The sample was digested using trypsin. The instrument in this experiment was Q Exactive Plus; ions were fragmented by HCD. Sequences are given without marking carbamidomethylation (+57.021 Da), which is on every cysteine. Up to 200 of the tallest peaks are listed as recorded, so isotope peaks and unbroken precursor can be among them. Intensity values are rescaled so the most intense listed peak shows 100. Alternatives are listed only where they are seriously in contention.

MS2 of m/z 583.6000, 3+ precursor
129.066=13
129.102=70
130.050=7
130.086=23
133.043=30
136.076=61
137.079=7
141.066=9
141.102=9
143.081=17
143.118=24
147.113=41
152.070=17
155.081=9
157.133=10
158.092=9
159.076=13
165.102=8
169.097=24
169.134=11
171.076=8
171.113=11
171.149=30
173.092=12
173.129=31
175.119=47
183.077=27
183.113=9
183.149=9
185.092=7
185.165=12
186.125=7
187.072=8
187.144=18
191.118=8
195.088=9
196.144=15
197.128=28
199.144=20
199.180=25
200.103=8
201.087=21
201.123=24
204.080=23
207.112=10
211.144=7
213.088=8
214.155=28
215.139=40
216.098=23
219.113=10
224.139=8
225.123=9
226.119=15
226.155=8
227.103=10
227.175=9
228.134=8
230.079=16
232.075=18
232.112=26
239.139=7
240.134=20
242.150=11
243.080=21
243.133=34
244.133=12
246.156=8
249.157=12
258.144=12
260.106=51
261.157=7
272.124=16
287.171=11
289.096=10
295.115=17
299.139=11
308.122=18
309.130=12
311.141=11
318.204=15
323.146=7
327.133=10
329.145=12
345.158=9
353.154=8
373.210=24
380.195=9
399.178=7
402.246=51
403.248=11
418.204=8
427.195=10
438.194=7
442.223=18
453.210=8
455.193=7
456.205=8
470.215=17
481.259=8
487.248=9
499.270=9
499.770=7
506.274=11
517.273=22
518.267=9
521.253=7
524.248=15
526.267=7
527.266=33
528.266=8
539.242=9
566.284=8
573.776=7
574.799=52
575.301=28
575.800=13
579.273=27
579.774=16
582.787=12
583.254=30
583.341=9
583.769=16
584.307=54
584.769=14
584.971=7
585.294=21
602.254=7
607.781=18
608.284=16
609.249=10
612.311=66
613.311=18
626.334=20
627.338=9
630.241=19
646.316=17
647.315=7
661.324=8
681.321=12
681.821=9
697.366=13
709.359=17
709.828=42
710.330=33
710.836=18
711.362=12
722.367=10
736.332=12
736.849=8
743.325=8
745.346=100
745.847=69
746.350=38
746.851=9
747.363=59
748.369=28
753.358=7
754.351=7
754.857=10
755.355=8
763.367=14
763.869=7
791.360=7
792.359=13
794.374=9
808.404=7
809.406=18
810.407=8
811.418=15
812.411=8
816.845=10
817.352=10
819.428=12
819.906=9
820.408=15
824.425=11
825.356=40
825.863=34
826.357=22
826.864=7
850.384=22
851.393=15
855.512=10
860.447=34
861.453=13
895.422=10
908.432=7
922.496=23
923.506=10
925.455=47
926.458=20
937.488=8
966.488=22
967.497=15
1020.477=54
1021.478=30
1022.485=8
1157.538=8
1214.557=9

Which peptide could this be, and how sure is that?
VCAGFGHCITEDGVAR
Chance of being right: 0.99

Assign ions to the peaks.
133.04 immonium C(cam) | 158.09 y1-17 | 175.12 y1 | 228.13 GVA internal | 232.11 a2 | 246.16 y2 | 260.11 b2 | 272.12 DGV internal | 289.10 CAG internal | 399.18 GFGH internal | 402.25 y4 | 403.25 y4 13C | 517.27 y5 | 579.27 y10^2 | 579.77 y10^2 13C | 607.78 y11^2 | 608.28 y11^2 13C | 646.32 y6 | 647.32 y6 13C | 681.32 y12^2 | 681.82 y12^2 13C | 709.83 y13^2 | 710.33 y13^2 13C | 710.84 y13^2 13C2 | 745.35 y14^2 | 745.85 y14^2 13C | 746.35 y14^2 13C2 | 746.85 y14^2 13C3 | 747.36 y7 | 748.37 y7 13C | 816.85 y15-17^2 | 817.35 y15-17^2 13C | 825.36 y15^2 | 825.86 y15^2 13C | 826.36 y15^2 13C2 | 826.86 y15^2 13C3 | 860.45 y8 | 861.45 y8 13C | 1020.48 y9 | 1021.48 y9 13C | 1022.49 y9 13C2 | 1157.54 y10 | 1214.56 y11

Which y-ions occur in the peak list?
y1, y2, y4, y5, y6, y7, y8, y9, y10, y11, y12, y13, y14 and y15.

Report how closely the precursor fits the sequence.
Calculated m/z: 583.5996; error: +0.7 ppm.

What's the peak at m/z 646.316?
The m/z 646.316 peak is y6, meaning the last 6 residues (EDGVAR), charge 1+.